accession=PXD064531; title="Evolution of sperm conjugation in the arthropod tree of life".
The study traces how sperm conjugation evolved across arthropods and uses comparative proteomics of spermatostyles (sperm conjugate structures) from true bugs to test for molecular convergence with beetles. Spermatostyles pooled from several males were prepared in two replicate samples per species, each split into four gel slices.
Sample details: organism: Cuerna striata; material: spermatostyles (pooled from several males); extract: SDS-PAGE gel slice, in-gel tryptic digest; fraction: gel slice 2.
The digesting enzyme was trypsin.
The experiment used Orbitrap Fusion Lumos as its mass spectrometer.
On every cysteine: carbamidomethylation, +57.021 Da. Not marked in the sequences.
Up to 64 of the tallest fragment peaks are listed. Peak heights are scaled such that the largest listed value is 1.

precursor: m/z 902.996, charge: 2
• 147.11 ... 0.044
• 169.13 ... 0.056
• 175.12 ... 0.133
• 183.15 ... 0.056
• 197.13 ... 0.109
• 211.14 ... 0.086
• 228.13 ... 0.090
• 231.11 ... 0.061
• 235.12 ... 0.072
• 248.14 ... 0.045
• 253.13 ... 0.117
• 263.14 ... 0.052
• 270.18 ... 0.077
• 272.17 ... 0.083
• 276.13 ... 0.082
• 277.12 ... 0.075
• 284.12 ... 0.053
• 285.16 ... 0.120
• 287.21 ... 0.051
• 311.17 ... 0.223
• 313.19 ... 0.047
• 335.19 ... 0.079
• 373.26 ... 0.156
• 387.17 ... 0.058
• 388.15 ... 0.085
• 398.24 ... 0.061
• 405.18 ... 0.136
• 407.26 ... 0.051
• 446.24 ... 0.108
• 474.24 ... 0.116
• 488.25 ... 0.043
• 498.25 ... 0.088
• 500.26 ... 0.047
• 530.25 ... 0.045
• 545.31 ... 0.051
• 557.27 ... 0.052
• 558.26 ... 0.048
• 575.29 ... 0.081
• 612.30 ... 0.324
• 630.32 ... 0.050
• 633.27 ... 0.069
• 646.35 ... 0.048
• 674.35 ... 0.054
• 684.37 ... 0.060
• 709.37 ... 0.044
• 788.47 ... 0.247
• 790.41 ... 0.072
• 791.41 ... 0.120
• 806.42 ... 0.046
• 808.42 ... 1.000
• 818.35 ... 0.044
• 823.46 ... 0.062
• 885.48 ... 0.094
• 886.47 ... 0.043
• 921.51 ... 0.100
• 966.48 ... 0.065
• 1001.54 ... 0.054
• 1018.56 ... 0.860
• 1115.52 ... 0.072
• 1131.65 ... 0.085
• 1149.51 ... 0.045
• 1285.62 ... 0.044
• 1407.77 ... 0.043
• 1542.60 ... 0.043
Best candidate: LGVQFEIPLPVNYTSK, probability 99%
Modifications: none
Formula: C85H133N19O24
Bond coverage: 11 of 15
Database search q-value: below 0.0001
Protein: Presequence protease, mitochondrial (g.27585, A0A1B6GPN1)
Residues: 835-850
Neutral mass: 1803.977 Da
Fragment assignments:
• 147.11 ... 0.044 (y1)
• 169.13 ... 0.056 (int. PV-CO)
• 175.12 ... 0.133 (unassigned)
• 183.15 ... 0.056 (int. IP-CO)
• 197.13 ... 0.109 (int. PV)
• 211.14 ... 0.086 (int. IP)
• 228.13 ... 0.090 (int. VQ)
• 231.11 ... 0.061 (unassigned)
• 235.12 ... 0.072 (unassigned)
• 248.14 ... 0.045 (int. QF-CO)
• 253.13 ... 0.117 (unassigned)
• 263.14 ... 0.052 (unassigned)
• 270.18 ... 0.077 (b3)
• 272.17 ... 0.083 (unassigned)
• 276.13 ... 0.082 (int. QF)
• 277.12 ... 0.075 (int. FE)
• 284.12 ... 0.053 (unassigned)
• 285.16 ... 0.120 (int. GVQ)
• 287.21 ... 0.051 (unassigned)
• 311.17 ... 0.223 (int. PVN)
• 313.19 ... 0.047 (unassigned)
• 335.19 ... 0.079 (y3)
• 373.26 ... 0.156 (unassigned)
• 387.17 ... 0.058 (int. QFE-H2O)
• 388.15 ... 0.085 (unassigned)
• 398.24 ... 0.061 (b4)
• 405.18 ... 0.136 (int. QFE)
• 407.26 ... 0.051 (int. PLPV)
• 446.24 ... 0.108 (unassigned)
• 474.24 ... 0.116 (int. PVNY)
• 488.25 ... 0.043 (unassigned)
• 498.25 ... 0.088 (y4)
• 500.26 ... 0.047 (unassigned)
• 530.25 ... 0.045 (unassigned)
• 545.31 ... 0.051 (b5)
• 557.27 ... 0.052 (unassigned)
• 558.26 ... 0.048 (unassigned)
• 575.29 ... 0.081 (int. PVNYT)
• 612.30 ... 0.324 (y5)
• 630.32 ... 0.050 (unassigned)
• 633.27 ... 0.069 (unassigned)
• 646.35 ... 0.048 (a6)
• 674.35 ... 0.054 (b6)
• 684.37 ... 0.060 (int. PLPVNY)
• 709.37 ... 0.044 (unassigned)
• 788.47 ... 0.247 (unassigned)
• 790.41 ... 0.072 (y7-H2O)
• 791.41 ... 0.120 (unassigned)
• 806.42 ... 0.046 (unassigned)
• 808.42 ... 1.000 (y7)
• 818.35 ... 0.044 (unassigned)
• 823.46 ... 0.062 (unassigned)
• 885.48 ... 0.094 (unassigned)
• 886.47 ... 0.043 (unassigned)
• 921.51 ... 0.100 (y8)
• 966.48 ... 0.065 (unassigned)
• 1001.54 ... 0.054 (y9-NH3)
• 1018.56 ... 0.860 (y9)
• 1115.52 ... 0.072 (unassigned)
• 1131.65 ... 0.085 (y10)
• 1149.51 ... 0.045 (unassigned)
• 1285.62 ... 0.044 (unassigned)
• 1407.77 ... 0.043 (y12)
• 1542.60 ... 0.043 (unassigned)